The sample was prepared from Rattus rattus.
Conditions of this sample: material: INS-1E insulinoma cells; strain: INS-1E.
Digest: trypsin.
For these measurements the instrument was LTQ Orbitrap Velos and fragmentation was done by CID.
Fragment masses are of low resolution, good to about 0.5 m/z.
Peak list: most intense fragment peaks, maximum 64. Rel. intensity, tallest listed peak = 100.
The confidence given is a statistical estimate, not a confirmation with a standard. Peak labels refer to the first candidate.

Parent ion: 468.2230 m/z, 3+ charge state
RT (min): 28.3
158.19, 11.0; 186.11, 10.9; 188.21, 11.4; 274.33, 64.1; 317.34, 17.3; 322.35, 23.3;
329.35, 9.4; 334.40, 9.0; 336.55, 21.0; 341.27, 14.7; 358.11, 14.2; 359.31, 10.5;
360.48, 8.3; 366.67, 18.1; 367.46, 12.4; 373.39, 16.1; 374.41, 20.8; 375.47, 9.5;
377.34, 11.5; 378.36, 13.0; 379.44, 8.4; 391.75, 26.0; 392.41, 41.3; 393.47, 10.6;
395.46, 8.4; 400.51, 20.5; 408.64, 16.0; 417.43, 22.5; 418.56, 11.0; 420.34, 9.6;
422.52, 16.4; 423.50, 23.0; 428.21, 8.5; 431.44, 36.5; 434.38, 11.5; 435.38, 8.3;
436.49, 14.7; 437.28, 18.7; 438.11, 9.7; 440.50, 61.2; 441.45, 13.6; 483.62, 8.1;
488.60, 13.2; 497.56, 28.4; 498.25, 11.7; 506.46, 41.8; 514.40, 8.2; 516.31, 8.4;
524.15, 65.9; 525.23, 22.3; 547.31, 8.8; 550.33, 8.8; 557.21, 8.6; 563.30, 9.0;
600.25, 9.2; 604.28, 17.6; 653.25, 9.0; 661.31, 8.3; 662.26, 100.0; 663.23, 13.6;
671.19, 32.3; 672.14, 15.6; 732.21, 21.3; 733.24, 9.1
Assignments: 366.67 b4^2+ | 392.41 b1 | 393.47 b1 isotope | 431.44 b5-H2O^2+ | 437.28 y3 | 440.50 b5^2+ | 506.46 y8^2+ | 524.15 y4 | 525.23 y4 isotope | 604.28 b3 | 671.19 y5 | 672.14 y5 isotope | 732.21 b4 | 733.24 b4 isotope
Ranked matches: {"[iTRAQ8plex]-SPDQFSDM[Oxidation]R": "confident"}
PTMs: an iTRAQ 8-plex tag on the N-terminus and oxidation on M8
Formula: C51[13C]7H91N16[15N]O21S
Mass error: -2.1 ppm
Intensity explained: 34%
Observed mass: 1401.647 Da